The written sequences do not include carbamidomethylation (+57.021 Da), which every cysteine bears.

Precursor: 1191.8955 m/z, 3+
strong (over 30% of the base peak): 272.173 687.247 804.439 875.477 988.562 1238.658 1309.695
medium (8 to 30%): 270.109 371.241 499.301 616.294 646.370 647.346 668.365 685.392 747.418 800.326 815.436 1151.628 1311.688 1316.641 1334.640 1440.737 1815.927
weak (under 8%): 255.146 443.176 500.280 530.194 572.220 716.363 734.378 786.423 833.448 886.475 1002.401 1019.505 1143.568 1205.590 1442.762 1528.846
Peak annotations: 272.173 -> y(2), 371.241 -> y(3), 499.301 -> y(5), 646.370 -> y(6), 747.418 -> y(7), 804.439 -> y(8), 875.477 -> y(9), 988.562 -> y(10), 1151.628 -> y(11), 1238.658 -> y(12), 1309.695 -> y(13), 1440.737 -> y(14), 647.346 -> b(6), 734.378 -> b(7), 833.448 -> b(8), 1019.505 -> b(10), 1205.590 -> b(11), 1334.640 -> b(12), 255.146 -> y(2)-NH3, 786.423 -> y(8)-H2O, 716.363 -> b(7)-H2O, 815.436 -> b(8)-H2O, 886.475 -> b(9)-H2O, 443.176 -> int EPTD, 572.220 -> int PTDEE, 687.247 -> int PTDEED
Leading candidate: GVTELFSVADWEPTDEEDLMASYLAGTFGAVPR (prob. 99%)
Mods: none
Formula: C160H237N37O54S
Calculated monoisotopic mass: 3572.6657 Da
Mass error: -0.3 ppm
Explained intensity: 81%
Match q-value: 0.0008
Source protein: ATPase AAA-type core domain-containing protein (SRIMR7_20865, A0ABY3Z2W4)
Residues: 366-398
Organism: Streptomyces rimosus
Order not fixed by the main ion series: G1-F6, A9-D10, P13-L19, G29-A30, P32-R33

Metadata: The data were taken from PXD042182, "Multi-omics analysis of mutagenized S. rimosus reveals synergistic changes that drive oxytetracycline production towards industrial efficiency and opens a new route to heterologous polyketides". Organism: Streptomyces rimosus subsp. rimosus. The peptides come from proteins digested with trypsin. The spectra were recorded on Q Exactive HF. Fragment m/z values are singly charged equivalents where a charge could be assigned, and as recorded otherwise.